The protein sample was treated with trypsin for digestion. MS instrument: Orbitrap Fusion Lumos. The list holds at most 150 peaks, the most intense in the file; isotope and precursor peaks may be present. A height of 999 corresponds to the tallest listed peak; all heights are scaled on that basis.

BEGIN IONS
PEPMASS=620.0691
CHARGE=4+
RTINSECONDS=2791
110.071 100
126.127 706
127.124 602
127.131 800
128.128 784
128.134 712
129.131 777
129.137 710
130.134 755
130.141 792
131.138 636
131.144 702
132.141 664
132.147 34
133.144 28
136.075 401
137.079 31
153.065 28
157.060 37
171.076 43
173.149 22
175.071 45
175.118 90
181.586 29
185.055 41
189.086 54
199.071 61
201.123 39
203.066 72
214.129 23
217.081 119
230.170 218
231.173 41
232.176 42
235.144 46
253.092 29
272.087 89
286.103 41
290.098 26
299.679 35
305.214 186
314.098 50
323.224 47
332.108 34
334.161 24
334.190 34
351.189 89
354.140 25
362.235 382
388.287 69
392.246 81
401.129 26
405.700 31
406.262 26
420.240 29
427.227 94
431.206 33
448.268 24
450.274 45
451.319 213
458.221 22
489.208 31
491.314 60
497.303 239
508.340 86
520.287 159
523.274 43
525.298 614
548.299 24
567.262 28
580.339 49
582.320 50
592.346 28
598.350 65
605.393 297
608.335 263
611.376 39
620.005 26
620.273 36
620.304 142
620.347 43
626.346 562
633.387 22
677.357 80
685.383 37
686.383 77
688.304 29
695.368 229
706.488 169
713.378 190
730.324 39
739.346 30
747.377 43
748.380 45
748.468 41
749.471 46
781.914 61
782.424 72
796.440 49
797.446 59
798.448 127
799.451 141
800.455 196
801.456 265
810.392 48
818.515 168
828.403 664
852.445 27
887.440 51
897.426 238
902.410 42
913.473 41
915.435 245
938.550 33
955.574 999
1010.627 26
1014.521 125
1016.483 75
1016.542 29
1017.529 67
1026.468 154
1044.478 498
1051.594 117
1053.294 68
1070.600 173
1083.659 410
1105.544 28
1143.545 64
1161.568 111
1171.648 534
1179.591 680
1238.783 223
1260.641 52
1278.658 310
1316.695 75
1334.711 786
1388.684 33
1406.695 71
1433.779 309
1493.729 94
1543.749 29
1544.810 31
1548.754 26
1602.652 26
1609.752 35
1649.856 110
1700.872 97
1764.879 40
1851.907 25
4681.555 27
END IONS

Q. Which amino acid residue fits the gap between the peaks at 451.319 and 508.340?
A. The difference is 57.021, which corresponds to glycine (G), residue mass 57.021.

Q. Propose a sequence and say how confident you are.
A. (+304.21)-GYTSDSEVYTDHGRPGK(+304.21) - confident, 99%

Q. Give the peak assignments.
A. 110.071 imm(H), 126.127 reporter ion, 127.124 reporter ion, 127.131 reporter ion, 128.128 reporter ion, 128.134 reporter ion, 129.131 reporter ion, 129.137 reporter ion, 130.134 reporter ion, 130.141 reporter ion, 131.138 reporter ion, 131.144 reporter ion, 132.141 reporter ion, 132.147 reporter ion, 133.144 reporter ion, 136.075 imm(Y), 137.079 imm(Y) iso1, 171.076 internal TS-H2O, 175.071 internal SD-CO, 185.055 internal SD-H2O, 189.086 internal TS, 199.071 internal SE-H2O, 203.066 internal SD, 214.129 internal GR, 217.081 internal SE, 253.092 internal DH, 272.087 internal SDS-H2O, 290.098 internal SDS, 305.214 intact tag, 314.098 internal DSE-H2O, 332.108 internal DSE, 351.189 internal HGR, 354.140 internal TDH, 362.235 b1, 451.319 y1, 491.314 y2-NH3, 497.303 a2, 508.340 y2, 525.298 b2, 598.350 a3, 605.393 y3, 608.335 b3-H2O, 626.346 b3, 685.383 a4, 695.368 b4-H2O, 713.378 b4, 781.914 y11^2+, 810.392 b5-H2O, 818.515 y5, 828.403 b5, 887.440 a6, 897.426 b6-H2O, 915.435 b6, 938.550 y6-NH3, 955.574 y6, 1016.483 a7, 1026.468 b7-H2O, 1044.478 b7, 1070.600 y7, 1143.545 b8, 1171.648 y8, 1316.695 y9-H2O, 1334.711 y9, 1433.779 y10, 1544.810 y11-H2O, 1649.856 y12, 1764.879 y13, 1851.907 y14

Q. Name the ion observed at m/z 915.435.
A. Peak m/z 915.435 -> b6: the first 6 residues (GYTSDS), charge 1+.

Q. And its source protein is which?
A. Golgi-specific brefeldin A-resistance guanine nucleotide exchange factor 1 (Gbf1, Q6DFZ1), residues 1315 to 1331.

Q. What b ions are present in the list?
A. b1, b2, b3, b4, b5, b6, b7 and b8.

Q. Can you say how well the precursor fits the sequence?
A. The deviation from the calculated m/z of 620.0693 is -0.3 ppm.